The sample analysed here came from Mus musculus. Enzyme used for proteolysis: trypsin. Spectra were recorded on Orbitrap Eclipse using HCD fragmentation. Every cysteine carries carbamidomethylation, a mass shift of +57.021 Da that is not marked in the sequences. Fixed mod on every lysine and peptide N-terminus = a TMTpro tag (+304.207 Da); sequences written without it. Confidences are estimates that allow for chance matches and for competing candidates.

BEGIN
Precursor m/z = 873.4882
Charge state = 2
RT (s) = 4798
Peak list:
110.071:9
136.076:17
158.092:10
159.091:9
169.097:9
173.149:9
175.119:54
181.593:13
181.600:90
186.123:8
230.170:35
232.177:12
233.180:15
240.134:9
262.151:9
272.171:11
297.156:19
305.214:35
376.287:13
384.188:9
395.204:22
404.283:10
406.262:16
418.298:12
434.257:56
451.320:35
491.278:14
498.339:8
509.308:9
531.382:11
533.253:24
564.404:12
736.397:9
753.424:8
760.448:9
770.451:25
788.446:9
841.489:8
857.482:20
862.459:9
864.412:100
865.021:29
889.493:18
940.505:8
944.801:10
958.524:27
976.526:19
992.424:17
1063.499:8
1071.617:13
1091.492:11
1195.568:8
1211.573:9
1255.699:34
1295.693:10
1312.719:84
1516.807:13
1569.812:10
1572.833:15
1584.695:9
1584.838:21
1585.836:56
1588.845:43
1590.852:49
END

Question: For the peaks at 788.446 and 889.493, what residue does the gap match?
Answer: Delta = 101.047; match: threonine (T) (residue mass 101.048).

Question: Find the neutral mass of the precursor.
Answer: Subtract 1.00728 from the m/z and multiply the result by 2: 1744.962 Da.

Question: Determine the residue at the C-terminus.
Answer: That is arginine (R).

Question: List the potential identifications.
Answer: EGPSLTSPAQVLSR, probability 99%

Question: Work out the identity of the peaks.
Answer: 158.092 y1-NH3, 175.119 y1, 262.151 y2, 297.156 internal PAQ, 305.214 tag ion, 384.188 internal SPAQ, 406.262 a1, 434.257 b1, 491.278 b2, 509.308 internal PAQVL, 753.424 y7-NH3, 760.448 a5, 770.451 y7, 788.446 b5, 857.482 y8, 889.493 b6, 958.524 y9, 976.526 b7, 1071.617 y10, 1255.699 y12, 1295.693 y13-NH3, 1312.719 y13

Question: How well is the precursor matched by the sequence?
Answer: Theoretical m/z 873.4895; mass error -1.5 ppm.

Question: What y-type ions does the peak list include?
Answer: y1, y2, y7, y8, y9, y10, y12 and y13.